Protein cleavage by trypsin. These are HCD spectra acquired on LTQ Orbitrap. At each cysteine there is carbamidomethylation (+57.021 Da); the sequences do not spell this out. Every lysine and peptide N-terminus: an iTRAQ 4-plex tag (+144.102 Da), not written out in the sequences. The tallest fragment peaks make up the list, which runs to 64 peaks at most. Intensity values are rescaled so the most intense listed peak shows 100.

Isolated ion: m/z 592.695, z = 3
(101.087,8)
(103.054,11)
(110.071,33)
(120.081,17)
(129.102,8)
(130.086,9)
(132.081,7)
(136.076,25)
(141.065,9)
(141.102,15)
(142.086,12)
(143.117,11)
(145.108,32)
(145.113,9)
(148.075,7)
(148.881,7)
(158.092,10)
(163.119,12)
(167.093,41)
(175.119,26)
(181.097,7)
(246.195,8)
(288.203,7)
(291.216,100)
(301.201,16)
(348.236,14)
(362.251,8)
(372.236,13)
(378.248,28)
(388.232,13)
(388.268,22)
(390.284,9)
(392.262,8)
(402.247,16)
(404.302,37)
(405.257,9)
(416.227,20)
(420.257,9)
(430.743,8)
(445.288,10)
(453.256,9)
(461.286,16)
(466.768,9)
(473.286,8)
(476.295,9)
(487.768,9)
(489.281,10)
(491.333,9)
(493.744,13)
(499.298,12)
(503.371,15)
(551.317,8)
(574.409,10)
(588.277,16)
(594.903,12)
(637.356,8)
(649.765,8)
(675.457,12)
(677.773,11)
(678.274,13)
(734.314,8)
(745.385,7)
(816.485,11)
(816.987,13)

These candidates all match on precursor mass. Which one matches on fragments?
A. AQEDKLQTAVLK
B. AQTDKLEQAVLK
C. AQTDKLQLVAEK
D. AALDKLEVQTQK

A
b and y ions matched: 10 for A, 6 for B, 3 for C and 1 for D.

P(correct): 90%
Explained peaks: 291.216 -> y1, 404.302 -> y2, 430.743 -> b5^2+, 503.371 -> y3, 551.317 -> b7^2+, 574.409 -> y4, 588.277 -> b4, 594.903 -> y8^2+, 637.356 -> b9^2+, 675.457 -> y5